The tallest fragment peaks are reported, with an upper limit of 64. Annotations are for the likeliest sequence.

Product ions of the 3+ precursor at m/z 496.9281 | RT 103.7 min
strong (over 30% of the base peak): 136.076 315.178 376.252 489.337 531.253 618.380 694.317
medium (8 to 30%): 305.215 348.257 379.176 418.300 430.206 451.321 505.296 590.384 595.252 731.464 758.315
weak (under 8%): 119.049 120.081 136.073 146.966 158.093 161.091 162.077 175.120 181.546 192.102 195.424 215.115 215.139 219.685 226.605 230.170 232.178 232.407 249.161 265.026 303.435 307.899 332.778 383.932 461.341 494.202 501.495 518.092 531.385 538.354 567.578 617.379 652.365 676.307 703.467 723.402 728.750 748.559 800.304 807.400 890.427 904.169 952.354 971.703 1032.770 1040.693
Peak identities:
136.076 imm. Y
158.093 y1-17
175.120 y1
215.115 y2-17
305.215 intact tag
315.178 y3-64
348.257 a1
376.252 b1
379.176 y3
430.206 y4-64
461.341 a2
489.337 b2
494.202 y4
531.253 y5-64
590.384 a3
595.252 y5
618.380 b3
694.317 y6-64
703.467 a4
731.464 b4
758.315 y6
807.400 y7-64
Rank 1: (+304.21)-AIEIYTDM(+15.99)GR
ID confidence: 0.99
Modifications: a TMTpro tag on the N-terminus and oxidation on M8 | Explained intensity: 74% | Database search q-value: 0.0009 | Source protein: Alpha-soluble NSF attachment protein (Napa, Q9DB05) | Precursor neutral mass: 1487.762 Da

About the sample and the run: Source species: Mus musculus. The enzyme used for digestion was trypsin. Which instrument? Orbitrap Fusion.